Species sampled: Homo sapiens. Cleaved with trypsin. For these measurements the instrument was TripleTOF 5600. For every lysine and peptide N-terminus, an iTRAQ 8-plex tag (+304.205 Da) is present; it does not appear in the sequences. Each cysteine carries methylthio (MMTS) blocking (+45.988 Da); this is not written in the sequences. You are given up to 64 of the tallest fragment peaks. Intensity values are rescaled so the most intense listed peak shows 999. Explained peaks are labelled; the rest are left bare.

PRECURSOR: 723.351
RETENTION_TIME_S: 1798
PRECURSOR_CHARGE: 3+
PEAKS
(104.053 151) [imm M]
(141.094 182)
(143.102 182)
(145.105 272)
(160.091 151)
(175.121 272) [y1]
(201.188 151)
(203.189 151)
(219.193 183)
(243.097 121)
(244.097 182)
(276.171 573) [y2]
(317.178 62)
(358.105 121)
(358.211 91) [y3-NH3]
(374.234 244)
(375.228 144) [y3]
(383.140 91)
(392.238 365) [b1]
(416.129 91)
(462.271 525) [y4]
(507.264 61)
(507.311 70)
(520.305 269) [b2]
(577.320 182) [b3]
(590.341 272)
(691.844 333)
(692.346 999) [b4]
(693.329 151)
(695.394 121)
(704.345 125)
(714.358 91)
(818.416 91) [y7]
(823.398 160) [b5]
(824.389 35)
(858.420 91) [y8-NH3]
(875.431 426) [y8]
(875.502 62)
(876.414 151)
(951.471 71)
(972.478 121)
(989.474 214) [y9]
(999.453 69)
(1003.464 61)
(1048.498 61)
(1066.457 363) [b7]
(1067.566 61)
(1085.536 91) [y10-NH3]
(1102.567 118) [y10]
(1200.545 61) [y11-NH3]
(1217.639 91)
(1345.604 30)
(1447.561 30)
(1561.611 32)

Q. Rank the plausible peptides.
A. SQGDMQDLNGNNQSVTR (0.99)

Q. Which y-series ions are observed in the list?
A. y1, y2, y3, y4, y7, y8, y9 and y10.